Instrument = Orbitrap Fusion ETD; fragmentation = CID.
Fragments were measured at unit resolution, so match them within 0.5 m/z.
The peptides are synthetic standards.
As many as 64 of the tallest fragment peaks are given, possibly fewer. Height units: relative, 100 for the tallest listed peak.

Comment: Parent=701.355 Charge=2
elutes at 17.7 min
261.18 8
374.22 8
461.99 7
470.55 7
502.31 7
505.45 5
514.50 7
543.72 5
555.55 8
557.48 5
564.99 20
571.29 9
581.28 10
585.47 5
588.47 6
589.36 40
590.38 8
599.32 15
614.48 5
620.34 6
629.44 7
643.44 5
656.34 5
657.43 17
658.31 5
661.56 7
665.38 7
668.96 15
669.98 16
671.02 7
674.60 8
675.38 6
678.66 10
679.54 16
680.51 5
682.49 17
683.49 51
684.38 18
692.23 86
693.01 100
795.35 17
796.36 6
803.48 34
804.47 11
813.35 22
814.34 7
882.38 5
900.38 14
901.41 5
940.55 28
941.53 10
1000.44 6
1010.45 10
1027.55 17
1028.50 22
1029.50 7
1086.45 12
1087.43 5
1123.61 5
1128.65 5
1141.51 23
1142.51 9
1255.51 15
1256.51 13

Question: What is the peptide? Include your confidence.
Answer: SGETSHTISQLNK
Reliability: very strong

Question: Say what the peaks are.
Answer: 261.18 y2; 374.22 y3; 502.31 y4; 564.99 y10²⁺; 581.28 b6-H2O; 589.36 y5; 590.38 y5 iso1; 599.32 b6; 629.44 y11²⁺; 692.23 precursor-H2O²⁺; 795.35 b8-H2O; 803.48 y7; 804.47 y7 iso1; 813.35 b8; 814.34 b8 iso1; 882.38 b9-H2O; 900.38 b9; 901.41 b9 iso1; 940.55 y8; 941.53 y8 iso1; 1000.44 a10; 1010.45 b10-H2O; 1027.55 y9; 1028.50 b10; 1029.50 b10 iso1; 1123.61 b11-H2O; 1128.65 y10; 1141.51 b11; 1142.51 b11 iso1; 1255.51 b12; 1256.51 b12 iso1

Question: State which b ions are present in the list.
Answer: b6, b8, b9, b10, b11 and b12.

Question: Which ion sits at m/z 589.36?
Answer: The identity of the m/z 589.36 peak is y5: the last 5 residues (SQLNK), charge 1+.